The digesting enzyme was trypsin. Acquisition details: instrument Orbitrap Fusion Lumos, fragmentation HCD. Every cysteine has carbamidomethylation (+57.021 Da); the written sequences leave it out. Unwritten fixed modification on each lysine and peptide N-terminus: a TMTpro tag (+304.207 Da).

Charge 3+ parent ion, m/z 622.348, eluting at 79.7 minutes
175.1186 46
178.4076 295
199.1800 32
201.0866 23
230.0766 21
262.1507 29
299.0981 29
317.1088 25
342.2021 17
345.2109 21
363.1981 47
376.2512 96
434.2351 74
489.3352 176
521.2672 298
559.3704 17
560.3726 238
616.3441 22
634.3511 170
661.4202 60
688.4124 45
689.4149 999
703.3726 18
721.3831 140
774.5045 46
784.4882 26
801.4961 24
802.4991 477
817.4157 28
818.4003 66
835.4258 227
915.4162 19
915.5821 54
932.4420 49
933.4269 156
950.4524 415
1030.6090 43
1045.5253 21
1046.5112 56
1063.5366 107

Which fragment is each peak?
| m/z | ion |
|---|---|
| 175.1186 | y1 |
| 262.1507 | y2 |
| 363.1981 | y3 |
| 434.2351 | y4 |
| 521.2672 | y5 |
| 634.3511 | y6 |
| 721.3831 | y7 |
| 835.4258 | y8 |
| 950.4524 | y9 |
| 1063.5366 | y10 |
| 376.2512 | b1 |
| 489.3352 | b2 |
| 560.3726 | b3 |
| 689.4149 | b4 |
| 802.4991 | b5 |
| 915.5821 | b6 |
| 1030.6090 | b7 |
| 703.3726 | y7-H2O |
| 817.4157 | y8-H2O |
| 818.4003 | y8-NH3 |
| 932.4420 | y9-H2O |
| 933.4269 | y9-NH3 |
| 1045.5253 | y10-H2O |
| 1046.5112 | y10-NH3 |
| 784.4882 | b5-H2O |
| 661.4202 | a4 |
| 774.5045 | a5 |
| 616.3441 | prec-H2O+++ |
| 201.0866 | internal-AE |
| 230.0766 | internal-DN |
| 299.0981 | internal-DNS-H2O |
| 317.1088 | internal-DNS |
| 342.2021 | internal-LID |

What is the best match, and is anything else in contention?
ALAELIDNSLSATSR
Conf.: confident
Other possibilities: -

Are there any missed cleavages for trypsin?
None.

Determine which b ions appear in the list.
b1, b2, b3, b4, b5, b6 and b7.

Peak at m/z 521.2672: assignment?
You are looking at y5 at m/z 521.2672, which corresponds to the last 5 residues (SATSR), charge 1+.

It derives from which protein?
Structural maintenance of chromosomes flexible hinge domain-containing protein 1 (SMCHD1, A6NHR9), residues 144 to 158.